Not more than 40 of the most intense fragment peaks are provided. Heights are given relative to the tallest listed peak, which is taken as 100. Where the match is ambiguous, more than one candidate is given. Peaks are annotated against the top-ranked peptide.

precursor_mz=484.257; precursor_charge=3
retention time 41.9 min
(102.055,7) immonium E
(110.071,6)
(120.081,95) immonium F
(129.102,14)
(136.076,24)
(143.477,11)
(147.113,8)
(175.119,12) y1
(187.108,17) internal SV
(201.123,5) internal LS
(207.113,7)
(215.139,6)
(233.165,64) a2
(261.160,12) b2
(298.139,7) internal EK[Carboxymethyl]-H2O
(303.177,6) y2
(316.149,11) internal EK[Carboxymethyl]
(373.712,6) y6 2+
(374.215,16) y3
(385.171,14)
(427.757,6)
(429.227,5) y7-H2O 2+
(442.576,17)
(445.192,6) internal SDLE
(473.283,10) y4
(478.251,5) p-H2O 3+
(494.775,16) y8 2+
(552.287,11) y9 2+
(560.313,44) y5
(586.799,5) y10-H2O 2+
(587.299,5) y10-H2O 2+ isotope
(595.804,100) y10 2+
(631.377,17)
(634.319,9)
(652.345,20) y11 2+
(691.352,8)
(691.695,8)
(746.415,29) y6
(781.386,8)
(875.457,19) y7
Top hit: FLSDLEK[Carboxymethyl]SVAQR
Estimated confidence: 75%
Other candidates: anything else - 25%

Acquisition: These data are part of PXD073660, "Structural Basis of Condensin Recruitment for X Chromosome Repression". The sample under study is from Caenorhabditis elegans. Experimental condition: treatment: BS3 cross-linking; dose: 0.5 mM BS3; extract: in-gel trypsin digest of cross-linked bands. The digestion used trypsin. The mass spectrometer was Orbitrap Ascend.